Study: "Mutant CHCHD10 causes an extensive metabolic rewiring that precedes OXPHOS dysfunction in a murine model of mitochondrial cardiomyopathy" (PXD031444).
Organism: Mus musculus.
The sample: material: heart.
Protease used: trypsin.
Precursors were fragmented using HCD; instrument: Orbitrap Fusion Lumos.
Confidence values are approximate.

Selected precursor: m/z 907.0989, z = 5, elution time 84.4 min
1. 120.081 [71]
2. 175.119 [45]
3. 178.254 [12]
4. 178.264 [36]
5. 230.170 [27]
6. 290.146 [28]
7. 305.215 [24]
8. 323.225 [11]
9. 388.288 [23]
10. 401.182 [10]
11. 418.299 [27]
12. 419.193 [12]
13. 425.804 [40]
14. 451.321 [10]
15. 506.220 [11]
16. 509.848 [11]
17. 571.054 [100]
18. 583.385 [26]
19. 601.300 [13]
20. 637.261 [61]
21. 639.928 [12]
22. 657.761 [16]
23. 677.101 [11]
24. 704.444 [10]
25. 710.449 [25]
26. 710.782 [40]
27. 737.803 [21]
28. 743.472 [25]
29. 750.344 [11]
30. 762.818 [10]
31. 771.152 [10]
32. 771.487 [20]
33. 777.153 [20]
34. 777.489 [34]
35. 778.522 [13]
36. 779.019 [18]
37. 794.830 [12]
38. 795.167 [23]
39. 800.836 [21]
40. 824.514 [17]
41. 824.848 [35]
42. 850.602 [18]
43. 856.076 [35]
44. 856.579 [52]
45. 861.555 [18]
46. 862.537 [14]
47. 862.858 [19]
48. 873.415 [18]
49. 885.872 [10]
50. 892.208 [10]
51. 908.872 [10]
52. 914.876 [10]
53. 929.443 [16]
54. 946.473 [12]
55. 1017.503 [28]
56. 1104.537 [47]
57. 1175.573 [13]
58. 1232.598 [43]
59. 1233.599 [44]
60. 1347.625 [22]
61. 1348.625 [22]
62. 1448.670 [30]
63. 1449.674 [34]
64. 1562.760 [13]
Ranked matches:
1) [+304.2071]-LK[+304.2071]PAFIK[+304.2071]PYGTVTAANSSFLTDGASAM[+15.9949]LIMSEDR, probability 0.99
Mods: a TMTpro tag on the N-terminus, a TMTpro tag on K2, a TMTpro tag on K7 and oxidation on M27 | Precursor mass error: +5.7 ppm | Matched intensity: 74% | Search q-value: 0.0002
Peak labels:
- F immonium, 120.081
- y1, 175.119
- y2, 290.146
- intact tag, 305.215
- y3-H2O, 401.182
- b1, 418.299
- y3, 419.193
- b2++, 425.804
- y4, 506.220
- b4++, 509.848
- b7+++, 571.054
- b5++, 583.385
- y5, 637.261
- b6++, 639.928
- b9+++, 657.761
- b11+++, 710.449
- b11+++ isotope, 710.782
- b12+++, 743.472
- y6, 750.344
- b13+++, 777.153
- b13+++ isotope, 777.489
- b14+++, 800.836
- b15+++, 824.514
- b15+++ isotope, 824.848
- b2, 850.602
- b7++, 856.076
- b7++ isotope, 856.579
- internal PAFIK[+304.2071], 861.555
- y8-CH4SO, 946.473
- y9-CH4SO, 1017.503
- y10-CH4SO, 1104.537
- y11-CH4SO, 1175.573
- y12-CH4SO, 1232.598
- y12-CH4SO isotope, 1233.599
- y13-CH4SO, 1347.625
- y13-CH4SO isotope, 1348.625
- y14-CH4SO, 1448.670
- y14-CH4SO isotope, 1449.674